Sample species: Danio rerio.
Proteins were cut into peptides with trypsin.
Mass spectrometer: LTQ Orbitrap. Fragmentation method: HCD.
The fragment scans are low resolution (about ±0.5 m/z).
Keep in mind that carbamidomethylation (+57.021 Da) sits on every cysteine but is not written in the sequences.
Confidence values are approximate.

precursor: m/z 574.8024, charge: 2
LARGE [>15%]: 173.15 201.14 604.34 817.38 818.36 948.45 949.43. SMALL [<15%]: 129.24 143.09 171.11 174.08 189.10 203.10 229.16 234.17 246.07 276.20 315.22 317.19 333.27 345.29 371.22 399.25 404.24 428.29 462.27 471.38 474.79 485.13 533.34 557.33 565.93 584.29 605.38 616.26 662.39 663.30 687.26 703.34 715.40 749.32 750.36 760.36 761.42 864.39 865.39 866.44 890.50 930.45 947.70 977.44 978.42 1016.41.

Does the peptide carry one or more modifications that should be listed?
No.

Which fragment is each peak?
173.15: a2; 201.14: b2; 234.17: y2; 315.22: y3-H2O; 333.27: y3; 371.22: b4-H2O; 404.24: y4; 428.29: b5-H2O; 474.79: y10(2+); 533.34: y5; 565.93: prec-H2O(2+); 604.34: y6; 605.38: y6 iso1; 616.26: b7; 703.34: y7; 760.36: y8; 761.42: y8 iso1; 817.38: y9; 818.36: y9 iso1; 930.45: y10-H2O; 948.45: y10; 949.43: y10 iso1

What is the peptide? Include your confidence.
TVMGGVAEAVSK
Chance of being right: 99%
Other possibilities: none close